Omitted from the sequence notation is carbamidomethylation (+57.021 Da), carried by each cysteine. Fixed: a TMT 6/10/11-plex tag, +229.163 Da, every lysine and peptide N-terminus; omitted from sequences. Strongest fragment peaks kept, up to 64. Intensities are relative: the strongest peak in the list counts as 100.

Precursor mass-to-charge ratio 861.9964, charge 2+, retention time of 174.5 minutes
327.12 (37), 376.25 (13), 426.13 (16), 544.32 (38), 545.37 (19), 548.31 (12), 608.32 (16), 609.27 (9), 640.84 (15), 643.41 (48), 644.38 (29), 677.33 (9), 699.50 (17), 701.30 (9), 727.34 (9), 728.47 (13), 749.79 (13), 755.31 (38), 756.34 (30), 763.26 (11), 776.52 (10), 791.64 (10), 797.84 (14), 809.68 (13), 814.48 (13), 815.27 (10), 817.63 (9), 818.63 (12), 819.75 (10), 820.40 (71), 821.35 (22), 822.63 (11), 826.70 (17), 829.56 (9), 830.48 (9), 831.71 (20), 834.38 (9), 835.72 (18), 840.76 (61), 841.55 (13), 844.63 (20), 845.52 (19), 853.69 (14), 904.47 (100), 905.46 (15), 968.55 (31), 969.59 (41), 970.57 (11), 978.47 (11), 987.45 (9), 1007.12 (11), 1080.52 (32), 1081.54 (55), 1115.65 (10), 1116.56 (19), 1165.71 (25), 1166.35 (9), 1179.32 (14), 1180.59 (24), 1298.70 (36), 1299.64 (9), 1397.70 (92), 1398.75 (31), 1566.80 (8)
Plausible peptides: {"NTYFPLDVPAK": 0.90}
Modified residues: only the fixed ones
Formula: C76[13C]8H129N15[15N]2O21
Precursor mass error: +1.4 ppm
Share of listed intensity explained: 17%
Protein match: Protein ELYS (Ahctf1, Q8CJF7)
Location: 1281-1291
Neutral mass: 1721.978 Da
Peak assignments:
327.12 37 ?
376.25 13 y1+
426.13 16 ?
544.32 38 y3+
545.37 19 ?
548.31 12 ?
608.32 16 b3+
609.27 9 ?
640.84 15 ?
643.41 48 y4+
644.38 29 ?
677.33 9 ?
699.50 17 ?
701.30 9 ?
727.34 9 a4+
728.47 13 ?
749.79 13 ?
755.31 38 b4+
756.34 30 ?
763.26 11 ?
776.52 10 ?
791.64 10 ?
797.84 14 ?
809.68 13 ?
814.48 13 ?
815.27 10 ?
817.63 9 ?
818.63 12 ?
819.75 10 ?
820.40 71 ?
821.35 22 ?
822.63 11 ?
826.70 17 ?
829.56 9 ?
830.48 9 ?
831.71 20 ?
834.38 9 b5-H2O+
835.72 18 ?
840.76 61 ?
841.55 13 ?
844.63 20 ?
845.52 19 ?
853.69 14 ?
904.47 100 ?
905.46 15 ?
968.55 31 y7+
969.59 41 ?
970.57 11 ?
978.47 11 ?
987.45 9 ?
1007.12 11 ?
1080.52 32 b7+
1081.54 55 ?
1115.65 10 y8+
1116.56 19 ?
1165.71 25 ?
1166.35 9 ?
1179.32 14 ?
1180.59 24 ?
1298.70 36 ?
1299.64 9 ?
1397.70 92 ?
1398.75 31 ?
1566.80 8 ?

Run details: The sample originates from Mus musculus. Proteins were subjected to digestion with trypsin. Precursors were fragmented using CID; instrument: Orbitrap Fusion Lumos. Fragment m/z values are accurate only to about 0.5.